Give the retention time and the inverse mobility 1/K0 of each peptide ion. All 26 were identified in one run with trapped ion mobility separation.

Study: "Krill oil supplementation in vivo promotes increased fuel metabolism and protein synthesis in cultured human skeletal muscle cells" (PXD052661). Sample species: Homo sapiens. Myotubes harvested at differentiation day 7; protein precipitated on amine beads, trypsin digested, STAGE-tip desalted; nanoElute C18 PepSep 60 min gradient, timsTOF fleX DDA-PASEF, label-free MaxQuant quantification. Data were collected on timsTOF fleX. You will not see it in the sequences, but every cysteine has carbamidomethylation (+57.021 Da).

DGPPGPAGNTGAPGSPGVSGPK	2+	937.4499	17.0	0.991
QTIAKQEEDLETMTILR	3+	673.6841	31.0	0.874
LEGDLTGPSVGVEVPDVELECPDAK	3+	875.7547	42.3	0.970
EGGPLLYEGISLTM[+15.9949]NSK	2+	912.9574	36.9	1.026
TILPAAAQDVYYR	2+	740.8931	29.9	0.946
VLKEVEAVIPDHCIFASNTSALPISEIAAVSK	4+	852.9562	48.5	0.862
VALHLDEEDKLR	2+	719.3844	18.5	0.955
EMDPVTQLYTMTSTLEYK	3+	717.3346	54.1	0.861
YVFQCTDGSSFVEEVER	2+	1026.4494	35.5	1.062
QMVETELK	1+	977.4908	14.2	1.275
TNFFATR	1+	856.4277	17.9	1.226
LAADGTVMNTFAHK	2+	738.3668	22.2	0.972
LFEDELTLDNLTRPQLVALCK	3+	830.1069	48.5	0.880
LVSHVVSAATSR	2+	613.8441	10.8	0.863
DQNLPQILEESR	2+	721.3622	31.3	0.895
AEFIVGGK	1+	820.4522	17.2	1.187
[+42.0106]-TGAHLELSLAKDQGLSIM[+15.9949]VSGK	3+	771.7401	40.8	0.863
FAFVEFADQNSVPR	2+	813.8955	37.8	0.948
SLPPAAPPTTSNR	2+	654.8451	15.3	0.859
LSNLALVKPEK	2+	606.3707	17.8	0.888
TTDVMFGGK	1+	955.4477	16.6	1.267
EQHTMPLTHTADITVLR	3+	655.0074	27.2	0.867
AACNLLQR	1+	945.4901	14.0	1.266
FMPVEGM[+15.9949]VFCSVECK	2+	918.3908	33.9	1.027
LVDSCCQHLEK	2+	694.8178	8.9	0.925
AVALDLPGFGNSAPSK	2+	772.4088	37.1	0.952